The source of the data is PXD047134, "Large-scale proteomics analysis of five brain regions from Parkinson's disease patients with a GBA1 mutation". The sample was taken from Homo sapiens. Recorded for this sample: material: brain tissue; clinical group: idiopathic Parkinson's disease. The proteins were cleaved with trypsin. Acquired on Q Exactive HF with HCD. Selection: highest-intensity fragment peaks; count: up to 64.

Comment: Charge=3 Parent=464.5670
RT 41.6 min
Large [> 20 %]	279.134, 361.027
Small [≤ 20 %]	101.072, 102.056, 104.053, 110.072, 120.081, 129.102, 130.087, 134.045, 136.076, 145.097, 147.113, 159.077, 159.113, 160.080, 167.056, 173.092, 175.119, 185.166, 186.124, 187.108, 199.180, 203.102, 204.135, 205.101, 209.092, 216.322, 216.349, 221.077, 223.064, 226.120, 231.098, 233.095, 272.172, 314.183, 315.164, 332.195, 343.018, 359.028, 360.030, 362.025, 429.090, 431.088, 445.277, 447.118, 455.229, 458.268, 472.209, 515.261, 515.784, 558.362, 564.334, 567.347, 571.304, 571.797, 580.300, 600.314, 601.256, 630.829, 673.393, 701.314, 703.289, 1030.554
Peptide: MTEDNKDLIQGK
Chance of being right: 0.99
Not ruled out: nothing close
PTMs: none; Molecular formula: C57H98N16O22S; Calculated mass: 1390.6762 Da; Observed mass: 1390.679 Da; Cleavage: one end was not made by the enzyme; Residues the ladder does not order: N5-K6
Peak annotations:
- 104.053: imm. M
- 129.102: y1-18
- 630.829: y11(2+)
- 204.135: y2
- 147.113: y1
- 205.101: a2
- 332.195: y3
- 673.393: y6
- 187.108: y2-17
- 580.300: y10(2+)
- 315.164: y3-17
- 558.362: y5
- 130.087: y1-17
- 101.072: imm. Q
- 445.277: y4
- 102.056: imm. E
- 515.784: y9(2+)
- 233.095: b2
- 314.183: y3-18
- 1030.554: y9
- 571.304: y10-18(2+)
- 571.797: y10-17(2+)
- 186.124: y2-18
- 458.268: y8(2+)